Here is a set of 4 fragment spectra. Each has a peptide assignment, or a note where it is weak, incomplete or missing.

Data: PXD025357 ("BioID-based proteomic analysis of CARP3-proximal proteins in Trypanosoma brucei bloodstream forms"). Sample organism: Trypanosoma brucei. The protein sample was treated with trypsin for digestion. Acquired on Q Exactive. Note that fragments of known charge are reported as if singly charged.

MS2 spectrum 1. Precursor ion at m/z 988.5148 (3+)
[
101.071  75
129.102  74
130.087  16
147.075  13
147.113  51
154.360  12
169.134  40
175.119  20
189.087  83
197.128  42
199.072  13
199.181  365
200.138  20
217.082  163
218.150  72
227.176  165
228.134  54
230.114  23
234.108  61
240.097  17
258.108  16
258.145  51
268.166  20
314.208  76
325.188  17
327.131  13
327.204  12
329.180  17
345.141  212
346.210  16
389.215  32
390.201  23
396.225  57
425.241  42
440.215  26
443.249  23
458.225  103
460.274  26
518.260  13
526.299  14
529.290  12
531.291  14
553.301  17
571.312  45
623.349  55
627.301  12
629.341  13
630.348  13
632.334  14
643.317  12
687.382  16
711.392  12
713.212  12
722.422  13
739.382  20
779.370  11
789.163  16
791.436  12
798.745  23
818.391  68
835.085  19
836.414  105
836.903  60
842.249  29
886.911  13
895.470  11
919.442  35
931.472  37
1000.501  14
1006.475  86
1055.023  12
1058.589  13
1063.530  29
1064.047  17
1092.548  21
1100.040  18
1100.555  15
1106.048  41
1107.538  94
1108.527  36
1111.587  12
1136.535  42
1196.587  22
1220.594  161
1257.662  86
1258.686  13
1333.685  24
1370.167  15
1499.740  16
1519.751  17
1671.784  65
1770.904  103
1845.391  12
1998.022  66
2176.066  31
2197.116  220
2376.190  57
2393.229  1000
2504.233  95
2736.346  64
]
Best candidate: LISEQPVAQNLVGDNQPTKLGELEGN(+0.98)AK
ID confidence: fair
Precursor neutral mass: 2962.523 Da
Peak annotations:
- 2393.229: y23
- 199.181: a2
- 2197.116: y21
- 345.141: int SEQ
- 227.176: b2
- 217.082: int SE
- 836.414: y16^2+
- 1770.904: y17
- 458.225: int ISEQ
- 2504.233: y24-NH3
- 1257.662: y12
- 189.087: int SE-CO
- 314.208: b3
- 101.071: Q immonium
- 129.102: y1-H2O
- 218.150: y2
- 818.391: y8
- 1998.022: y19
- 2376.190: y23-NH3
- 396.225: int QPVA
- 623.349: int PVAQNL
- 228.134: int NL
- 147.113: y1
- 571.312: b5
- 197.128: int PV
- 425.241: b4-H2O
- 169.134: int PV-CO
- 931.472: y9
- 1063.530: y20^2+
- 230.114: int EQ-CO
- 390.201: y4
- 443.249: b4
- 200.138: y2-H2O
- 268.166: int PVA
- 553.301: b5-H2O
- 325.188: int QPV
- 240.097: int EQ-H2O
- 258.108: int EQ
- 130.087: y1-NH3
- 632.334: y6
- 327.131: int SEQ-H2O
- 199.072: int SE-H2O
- 629.341: y12^2+
- 1055.023: y20-NH3^2+
- 327.204: int NLV

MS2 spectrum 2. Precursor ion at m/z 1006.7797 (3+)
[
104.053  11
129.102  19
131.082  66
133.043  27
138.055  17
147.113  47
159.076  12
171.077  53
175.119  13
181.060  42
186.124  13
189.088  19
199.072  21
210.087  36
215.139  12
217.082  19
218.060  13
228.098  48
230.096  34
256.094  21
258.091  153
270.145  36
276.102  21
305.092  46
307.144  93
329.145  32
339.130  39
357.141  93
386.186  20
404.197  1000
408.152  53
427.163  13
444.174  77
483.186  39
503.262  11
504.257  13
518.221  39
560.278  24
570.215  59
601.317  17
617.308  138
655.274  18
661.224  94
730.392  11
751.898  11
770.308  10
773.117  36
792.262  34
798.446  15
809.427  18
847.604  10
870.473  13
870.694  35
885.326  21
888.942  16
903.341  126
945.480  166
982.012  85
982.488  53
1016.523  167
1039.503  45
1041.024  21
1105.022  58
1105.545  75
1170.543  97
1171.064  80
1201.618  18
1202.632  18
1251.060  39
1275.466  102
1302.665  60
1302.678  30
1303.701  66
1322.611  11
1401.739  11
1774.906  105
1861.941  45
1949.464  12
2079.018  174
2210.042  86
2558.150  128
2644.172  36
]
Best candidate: ESGTSGC(+57.02)MMDTSGTNTVTK(+57.02)AGGTIGGVPC(+57.02)K
ID confidence: good
Mods: carbamidomethylation on C7, carbamidomethylation on K19 and carbamidomethylation on C29
Elemental formula: C118H200N36O48S4
Mass error: -0.9 ppm
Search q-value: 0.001
Precursor neutral mass: 3017.317 Da
Order taken from the database: E1-S2, G3-T4, S5-C7, G13-N15, G21-T23
Peak annotations:
- 404.197: y3
- 1016.523: y11
- 945.480: y10
- 258.091: int PC(+57.02)
- 617.308: y6
- 1774.906: y18
- 1170.543: y23^2+
- 661.224: b7-H2O
- 307.144: y2
- 357.141: b4-H2O
- 982.012: y20^2+
- 444.174: b5-H2O
- 131.082: int GT-CO
- 1105.022: y22^2+
- 147.113: y1
- 305.092: int SGC(+57.02)
- 1861.941: y19
- 1039.503: y21^2+
- 2644.172: y26
- 792.262: b8-H2O
- 230.096: int PC(+57.02)-CO
- 1302.678: y13
- 133.043: C(cam) immonium
- 560.278: y5
- 199.072: b2-H2O
- 256.094: b3-H2O
- 386.186: y3-H2O
- 217.082: b2
- 129.102: y1-H2O
- 189.088: a2
- 1201.618: y12
- 601.317: y12^2+
- 218.060: int GC(+57.02)
- 159.076: int GT
- 215.139: int TI
- 104.053: M immonium
- 1322.611: y26^2+
- 730.392: y7
- 1401.739: y14
- 503.262: y4
- 751.898: y15^2+

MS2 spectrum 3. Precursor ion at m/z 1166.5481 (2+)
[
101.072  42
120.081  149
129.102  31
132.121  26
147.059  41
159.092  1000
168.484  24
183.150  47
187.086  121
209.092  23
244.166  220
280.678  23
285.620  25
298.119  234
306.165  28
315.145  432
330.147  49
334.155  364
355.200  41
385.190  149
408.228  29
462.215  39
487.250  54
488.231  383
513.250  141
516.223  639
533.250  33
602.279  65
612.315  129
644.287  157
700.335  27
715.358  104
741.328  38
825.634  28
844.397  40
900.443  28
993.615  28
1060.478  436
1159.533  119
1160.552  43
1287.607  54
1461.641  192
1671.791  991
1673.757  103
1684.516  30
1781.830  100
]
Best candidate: QAFWQPLC(+71.04)QVSEELDDQPK
ID confidence: good
Mods: propionamide on C8
Elemental formula: C103H154N26O34S
Mass error: -1.1 ppm
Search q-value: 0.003
Precursor neutral mass: 2331.082 Da
Order taken from the database: Q1-W4, P6-L7, S11-E12, D16-Q17, P18-K19
Peak annotations:
- 159.092: W immonium
- 1671.791: y14
- 516.223: b4-NH3
- 1060.478: y9
- 315.145: int WQ
- 334.155: int FW
- 244.166: y2
- 1461.641: y12
- 644.287: b5-NH3
- 385.190: int PLC(+71.04)
- 120.081: F immonium
- 513.250: int QPLC(+71.04)
- 612.315: int PLC(+71.04)QV
- 1159.533: y10
- 715.358: y6
- 1781.830: y15-H2O
- 602.279: y5
- 1287.607: y11
- 487.250: y4
- 330.147: b3-NH3
- 101.072: a1
- 355.200: y3-NH3
- 844.397: y7
- 462.215: int FWQ
- 741.328: b6-NH3
- 533.250: b4
- 129.102: y1-H2O

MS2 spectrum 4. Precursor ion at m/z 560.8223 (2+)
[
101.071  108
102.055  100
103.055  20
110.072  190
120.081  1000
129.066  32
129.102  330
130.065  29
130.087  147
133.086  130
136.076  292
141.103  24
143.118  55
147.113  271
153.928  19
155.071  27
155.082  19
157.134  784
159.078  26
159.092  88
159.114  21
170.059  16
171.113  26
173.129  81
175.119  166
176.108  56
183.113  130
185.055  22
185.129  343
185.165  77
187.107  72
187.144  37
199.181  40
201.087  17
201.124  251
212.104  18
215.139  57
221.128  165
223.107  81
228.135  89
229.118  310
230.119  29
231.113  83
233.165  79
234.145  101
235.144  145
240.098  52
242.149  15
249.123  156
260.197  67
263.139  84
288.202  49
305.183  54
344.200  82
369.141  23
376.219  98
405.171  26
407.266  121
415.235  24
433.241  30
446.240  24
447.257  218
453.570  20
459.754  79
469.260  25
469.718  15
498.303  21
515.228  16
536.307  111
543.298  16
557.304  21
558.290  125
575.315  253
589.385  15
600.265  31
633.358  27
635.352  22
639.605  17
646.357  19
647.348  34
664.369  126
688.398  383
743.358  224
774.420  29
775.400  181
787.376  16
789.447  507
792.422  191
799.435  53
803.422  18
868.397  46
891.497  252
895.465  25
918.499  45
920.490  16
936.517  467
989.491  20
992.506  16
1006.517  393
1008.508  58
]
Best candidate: ALFTLQAAASK
ID confidence: firm
Mods: none
Elemental formula: C51H85N13O15
Mass error: +1.1 ppm
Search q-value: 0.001
Precursor neutral mass: 1119.630 Da
Order taken from the database: A1-L2
Peak annotations:
- 120.081: F immonium
- 157.134: a2
- 789.447: y8
- 936.517: y9
- 688.398: y7
- 185.129: b2
- 129.102: y1-H2O
- 147.113: y1
- 575.315: y6
- 447.257: y5
- 221.128: int FT-CO
- 249.123: int FT
- 130.087: y1-NH3
- 558.290: y6-NH3
- 101.071: Q immonium
- 234.145: y2
- 376.219: y4
- 231.113: int FT-H2O
- 459.754: y9-H2O^2+
- 215.139: int TL
- 305.183: y3
- 799.435: b8-NH3
- 918.499: y9-H2O
- 187.144: int TL-CO
- 433.241: b4
- 159.078: int AS
- 415.235: b4-H2O
- 557.304: y6-H2O
- 242.149: int LQ